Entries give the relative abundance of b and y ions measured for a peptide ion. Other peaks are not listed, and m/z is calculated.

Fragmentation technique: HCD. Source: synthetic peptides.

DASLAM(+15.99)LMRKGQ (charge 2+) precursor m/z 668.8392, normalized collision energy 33
pic 147.076 intensité 1.00 (y1) / pic 187.071 intensité 0.22 (b2) / pic 204.098 intensité 0.11 (y2) / pic 274.103 intensité 0.23 (b3) /
pic 332.193 intensité 0.04 (y3) / pic 387.187 intensité 0.06 (b4) / pic 440.231 intensité 0.07 (y7 2+) / pic 458.225 intensité 0.08 (b5) /
pic 475.749 intensité 0.10 (y8 2+) / pic 488.294 intensité 0.05 (y4) / pic 503.246 intensité 0.04 (b9 2+) / pic 532.291 intensité 0.06 (y9 2+) /
pic 567.294 intensité 0.02 (b10 2+) / pic 575.807 intensité 0.08 (y10 2+) / pic 595.805 intensité 0.05 (b11 2+) / pic 605.260 intensité 0.03 (b6) /
pic 619.334 intensité 0.11 (y5) / pic 718.344 intensité 0.03 (b7) / pic 732.419 intensité 0.08 (y6) / pic 879.454 intensité 0.08 (y7) /
pic 950.491 intensité 0.12 (y8) / pic 1005.486 intensité 0.03 (b9) / pic 1190.602 intensité 0.03 (b11)

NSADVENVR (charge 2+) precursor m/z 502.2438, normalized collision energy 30
pic 175.119 intensité 0.12 (y1) / pic 202.082 intensité 0.51 (b2) / pic 273.119 intensité 0.13 (b3) / pic 274.187 intensité 0.04 (y2) /
pic 366.188 intensité 0.02 (y6 2+) / pic 388.146 intensité 0.11 (b4) / pic 388.230 intensité 0.17 (y3) / pic 445.222 intensité 0.03 (y8 2+) /
pic 487.215 intensité 0.02 (b5) / pic 517.273 intensité 0.55 (y4) / pic 616.341 intensité 0.47 (y5) / pic 731.368 intensité 1.00 (y6) /
pic 802.405 intensité 0.90 (y7) / pic 889.437 intensité 0.11 (y8)

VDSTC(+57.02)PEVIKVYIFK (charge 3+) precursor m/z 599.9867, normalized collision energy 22
pic 215.103 intensité 0.30 (b2) / pic 294.181 intensité 0.01 (y2) / pic 302.135 intensité 0.04 (b3) / pic 618.374 intensité 0.15 (y10 2+) /
pic 698.389 intensité 0.25 (y11 2+) / pic 748.913 intensité 0.15 (y12 2+) / pic 792.429 intensité 1.00 (y13 2+) / pic 849.942 intensité 0.58 (y14 2+) /
pic 1235.740 intensité 0.03 (y10)

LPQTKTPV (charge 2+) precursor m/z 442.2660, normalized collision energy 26
pic 211.144 intensité 0.04 (b2) / pic 215.139 intensité 0.13 (y2) / pic 316.187 intensité 0.02 (y3) / pic 337.198 intensité 0.02 (y6 2+) /
pic 383.727 intensité 0.02 (b7 2+) / pic 385.724 intensité 1.00 (y7 2+) / pic 444.282 intensité 0.01 (y4) / pic 545.329 intensité 0.05 (y5) /
pic 568.345 intensité 0.02 (b5) / pic 669.393 intensité 0.04 (b6) / pic 673.388 intensité 0.08 (y6) / pic 770.441 intensité 0.05 (y7)

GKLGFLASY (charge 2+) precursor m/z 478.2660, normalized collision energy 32
pic 182.081 intensité 1.00 (y1) / pic 186.124 intensité 0.18 (b2) / pic 269.113 intensité 0.69 (y2) / pic 299.208 intensité 0.07 (b3) /
pic 340.150 intensité 0.04 (y3) / pic 356.229 intensité 0.04 (b4) / pic 503.298 intensité 0.12 (b5) / pic 616.382 intensité 0.17 (b6) /
pic 687.419 intensité 0.22 (b7) / pic 774.451 intensité 0.11 (b8)

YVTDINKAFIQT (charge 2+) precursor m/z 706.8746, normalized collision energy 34
pic 120.066 intensité 0.22 (y1) / pic 248.124 intensité 0.38 (y2) / pic 263.139 intensité 1.00 (b2) / pic 361.208 intensité 0.04 (y3) /
pic 364.187 intensité 0.12 (b3) / pic 453.240 intensité 0.02 (b8 2+) / pic 479.214 intensité 0.18 (b4) / pic 592.298 intensité 0.04 (b5) /
pic 625.343 intensité 0.10 (y11 2+) / pic 706.341 intensité 0.03 (b6) / pic 707.409 intensité 0.04 (y6) / pic 821.452 intensité 0.05 (y7) /
pic 834.436 intensité 0.03 (b7) / pic 905.473 intensité 0.13 (b8) / pic 934.536 intensité 0.02 (y8) / pic 1049.563 intensité 0.02 (y9) /
pic 1052.541 intensité 0.14 (b9) / pic 1150.610 intensité 0.09 (y10) / pic 1165.625 intensité 0.04 (b10)

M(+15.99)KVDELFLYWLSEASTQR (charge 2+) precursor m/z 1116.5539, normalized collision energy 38
pic 175.119 intensité 0.43 (y1) / pic 276.138 intensité 0.70 (b2) / pic 303.178 intensité 0.11 (y2) / pic 375.206 intensité 0.54 (b3) /
pic 404.225 intensité 0.13 (y3) / pic 490.233 intensité 0.17 (b4) / pic 491.257 intensité 0.21 (y4) / pic 562.294 intensité 0.65 (y5) /
pic 619.276 intensité 0.13 (b5) / pic 691.337 intensité 0.19 (y6) / pic 732.360 intensité 0.15 (b6) / pic 778.369 intensité 0.66 (y7) /
pic 879.428 intensité 0.10 (b7) / pic 891.453 intensité 0.67 (y8) / pic 992.512 intensité 0.07 (b8) / pic 1077.532 intensité 1.00 (y9) /
pic 1240.596 intensité 0.98 (y10) / pic 1353.680 intensité 0.63 (y11) / pic 1500.748 intensité 0.48 (y12) / pic 1613.832 intensité 0.17 (y13) /
pic 1742.875 intensité 0.08 (y14) / pic 1857.902 intensité 0.05 (y15) / pic 1956.970 intensité 0.02 (y16)

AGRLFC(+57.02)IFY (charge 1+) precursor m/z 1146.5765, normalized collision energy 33
pic 285.167 intensité 1.00 (b3) / pic 329.150 intensité 0.23 (y2) / pic 398.251 intensité 0.38 (b4) / pic 545.319 intensité 0.38 (b5) /
pic 705.350 intensité 0.50 (b6) / pic 818.434 intensité 0.44 (b7) / pic 965.503 intensité 0.88 (b8) / pic 1018.518 intensité 0.25 (y7)

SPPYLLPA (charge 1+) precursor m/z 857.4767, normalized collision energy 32
pic 185.092 intensité 0.23 (b2) / pic 187.108 intensité 0.14 (y2) / pic 282.145 intensité 0.20 (b3) / pic 445.208 intensité 0.38 (b4) /
pic 558.292 intensité 0.92 (b5) / pic 671.376 intensité 1.00 (b6)

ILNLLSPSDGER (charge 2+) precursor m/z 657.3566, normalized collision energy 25
pic 175.119 intensité 0.02 (y1) / pic 227.175 intensité 0.25 (b2) / pic 341.218 intensité 0.76 (b3) / pic 361.183 intensité 0.09 (y3) /
pic 454.302 intensité 0.47 (b4) / pic 544.273 intensité 0.05 (y10 2+) / pic 563.242 intensité 0.02 (y5) / pic 567.386 intensité 0.15 (b5) /
pic 600.815 intensité 0.03 (y11 2+) / pic 654.419 intensité 0.05 (b6) / pic 660.295 intensité 0.55 (y6) / pic 747.327 intensité 1.00 (y7) /
pic 860.411 intensité 0.54 (y8) / pic 973.495 intensité 0.12 (y9) / pic 1087.538 intensité 0.23 (y10) / pic 1200.622 intensité 0.02 (y11)

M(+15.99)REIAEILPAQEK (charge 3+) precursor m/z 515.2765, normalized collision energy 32
pic 147.113 intensité 0.03 (y1) / pic 217.097 intensité 0.04 (b3 2+) / pic 276.155 intensité 0.02 (y2) / pic 286.656 intensité 0.23 (y5 2+) /
pic 309.157 intensité 0.03 (b5 2+) / pic 343.198 intensité 0.03 (y6 2+) / pic 373.679 intensité 0.06 (b6 2+) / pic 404.214 intensité 0.05 (y3) /
pic 430.221 intensité 0.02 (b7 2+) / pic 433.186 intensité 0.01 (b3) / pic 475.251 intensité 0.11 (y4) / pic 546.270 intensité 0.09 (b4) /
pic 572.304 intensité 1.00 (y5) / pic 617.308 intensité 0.12 (b5) / pic 685.388 intensité 0.15 (y6) / pic 699.358 intensité 0.16 (b12 2+) /
pic 746.350 intensité 0.65 (b6) / pic 798.472 intensité 0.04 (y7) / pic 859.434 intensité 0.40 (b7) / pic 927.515 intensité 0.02 (y8) /
pic 972.518 intensité 0.03 (b8)